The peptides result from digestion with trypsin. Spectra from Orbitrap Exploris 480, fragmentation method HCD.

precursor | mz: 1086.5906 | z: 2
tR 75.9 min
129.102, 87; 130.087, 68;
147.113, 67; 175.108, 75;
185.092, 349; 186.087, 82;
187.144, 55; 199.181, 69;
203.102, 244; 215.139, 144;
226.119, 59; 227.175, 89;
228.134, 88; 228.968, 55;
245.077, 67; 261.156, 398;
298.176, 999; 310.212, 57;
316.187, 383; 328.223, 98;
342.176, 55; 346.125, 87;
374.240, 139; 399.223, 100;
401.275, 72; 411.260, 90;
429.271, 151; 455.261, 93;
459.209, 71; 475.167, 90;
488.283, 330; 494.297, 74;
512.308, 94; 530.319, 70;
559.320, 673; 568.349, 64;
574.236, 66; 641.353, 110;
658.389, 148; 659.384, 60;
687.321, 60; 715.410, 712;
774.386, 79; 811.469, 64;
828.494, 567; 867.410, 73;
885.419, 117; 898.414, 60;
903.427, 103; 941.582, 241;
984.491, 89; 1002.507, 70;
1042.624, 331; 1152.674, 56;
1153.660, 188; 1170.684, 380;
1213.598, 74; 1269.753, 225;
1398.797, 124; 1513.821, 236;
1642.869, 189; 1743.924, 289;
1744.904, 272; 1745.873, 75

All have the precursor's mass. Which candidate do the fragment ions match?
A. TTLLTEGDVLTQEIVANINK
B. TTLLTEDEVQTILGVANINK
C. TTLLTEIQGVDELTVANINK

B, i.e. TTLLTEDEVQTILGVANINK.

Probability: 0.99
Labelled peaks: 129.102 is y1-H2O, 130.087 is y1-NH3, 147.113 is y1, 175.108 is a2, 185.092 is b2-H2O, 186.087 is int. AN, 187.144 is int. TL-CO, 199.181 is int. LL-CO, 203.102 is b2, 215.139 is int. TL, 227.175 is int. LL, 228.134 is int. VQ, 245.077 is int. ED, 261.156 is y2, 298.176 is b3-H2O, 310.212 is int. TLL-H2O, 316.187 is b3, 328.223 is int. TLL, 342.176 is int. NIN, 346.125 is int. TED, 374.240 is y3, 401.275 is a4, 411.260 is b4-H2O, 429.271 is b4, 459.209 is int. LTED, 475.167 is int. TEDE, 488.283 is y4, 512.308 is b5-H2O, 530.319 is b5, 559.320 is y5, 641.353 is b6-H2O, 658.389 is y6, 715.410 is y7, 774.386 is b7, 811.469 is y8-NH3, 828.494 is y8, 885.419 is b8-H2O, 903.427 is b8, 941.582 is y9, 984.491 is b9-H2O, 1002.507 is b9, 1042.624 is y10, 1152.674 is y11-H2O, 1153.660 is y11-NH3, 1170.684 is y11, 1213.598 is b11-H2O, 1269.753 is y12, 1398.797 is y13, 1513.821 is y14, 1642.869 is y15, 1743.924 is y16